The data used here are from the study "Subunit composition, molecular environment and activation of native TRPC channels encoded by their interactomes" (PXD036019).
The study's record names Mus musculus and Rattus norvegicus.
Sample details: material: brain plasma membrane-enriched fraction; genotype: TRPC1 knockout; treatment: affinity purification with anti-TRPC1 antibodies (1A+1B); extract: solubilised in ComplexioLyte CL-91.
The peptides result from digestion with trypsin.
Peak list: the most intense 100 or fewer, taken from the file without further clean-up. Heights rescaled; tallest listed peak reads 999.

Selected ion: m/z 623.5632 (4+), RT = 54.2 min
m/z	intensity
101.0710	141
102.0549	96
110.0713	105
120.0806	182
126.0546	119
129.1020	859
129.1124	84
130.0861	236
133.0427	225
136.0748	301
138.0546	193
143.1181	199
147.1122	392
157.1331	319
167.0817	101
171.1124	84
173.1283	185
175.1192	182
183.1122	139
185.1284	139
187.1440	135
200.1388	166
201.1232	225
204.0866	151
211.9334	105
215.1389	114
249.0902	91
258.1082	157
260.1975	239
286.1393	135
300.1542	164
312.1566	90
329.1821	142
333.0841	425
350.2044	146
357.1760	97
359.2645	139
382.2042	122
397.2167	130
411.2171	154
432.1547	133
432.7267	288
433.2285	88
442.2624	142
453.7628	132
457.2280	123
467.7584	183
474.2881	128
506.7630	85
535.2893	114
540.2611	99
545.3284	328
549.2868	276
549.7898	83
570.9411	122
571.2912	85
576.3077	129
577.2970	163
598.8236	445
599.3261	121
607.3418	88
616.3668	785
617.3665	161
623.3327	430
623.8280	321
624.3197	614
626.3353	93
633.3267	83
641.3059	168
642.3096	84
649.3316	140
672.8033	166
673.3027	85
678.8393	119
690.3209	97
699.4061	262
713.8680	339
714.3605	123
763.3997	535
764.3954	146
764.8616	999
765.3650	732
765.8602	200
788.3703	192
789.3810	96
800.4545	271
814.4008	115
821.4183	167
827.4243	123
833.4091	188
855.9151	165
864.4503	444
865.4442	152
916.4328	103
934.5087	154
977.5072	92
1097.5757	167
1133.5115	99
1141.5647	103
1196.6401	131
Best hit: ALKEQGGHIYVC(cam)GDVTM(ox)AADVLK
Chance of being right: 99%
Alternative assignments: n/a
PTMs: carbamidomethylation on C12 and oxidation on M17
Molecular formula: C107H175N29O35S2
Intensity explained: 65%
Backbone bonds with an ion: 17 of 22
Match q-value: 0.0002
Observed mass: 2490.224 Da
Order taken from the database: A1-L2, K3-E4, G6-H8, G13-D14
Assignments: 147.1122 -> y1, 260.1975 -> y2, 359.2645 -> y3, 474.2881 -> y4, 545.3284 -> y5, 616.3668 -> y6, 763.3997 -> y7, 382.2042 -> y7^2, 864.4503 -> y8, 432.7267 -> y8^2, 641.3059 -> y18^3, 185.1284 -> b2, 442.2624 -> b4, 821.4183 -> b8, 411.2171 -> b8^2, 934.5087 -> b9, 467.7584 -> b9^2, 1097.5757 -> b10, 549.2868 -> b10^2, 1196.6401 -> b11, 598.8236 -> b11^2, 678.8393 -> b12^2, 764.8616 -> b14^2, 814.4008 -> b15^2, 129.1020 -> y1-H2O, 130.0861 -> y1-NH3, 699.4061 -> y7-CH4SO, 350.2044 -> y7-CH4SO^2, 800.4545 -> y8-CH4SO, 855.9151 -> b16-H2O^2, 157.1331 -> a2, 173.1283 -> internal VT-CO, 183.1122 -> internal VT-H2O, 201.1232 -> internal VT, 249.0902 -> internal TM(ox), 258.1082 -> internal EQ, 286.1393 -> internal ADV, 333.0841 -> internal C(cam)GD, 357.1760 -> internal AADV, 432.1547 -> internal VC(cam)GD, 101.0710 -> imm. Q, 102.0549 -> imm. E, 110.0713 -> imm. H, 133.0427 -> imm. C(cam), 136.0748 -> imm. Y, 433.2285 -> y8^2 13C, 549.7898 -> b10^2 13C, 599.3261 -> b11^2 13C, 617.3665 -> y6 13C, 764.3954 -> y7 13C, 765.3650 -> b14^2 13C, 765.8602 -> b14^2 13C2, 865.4442 -> y8 13C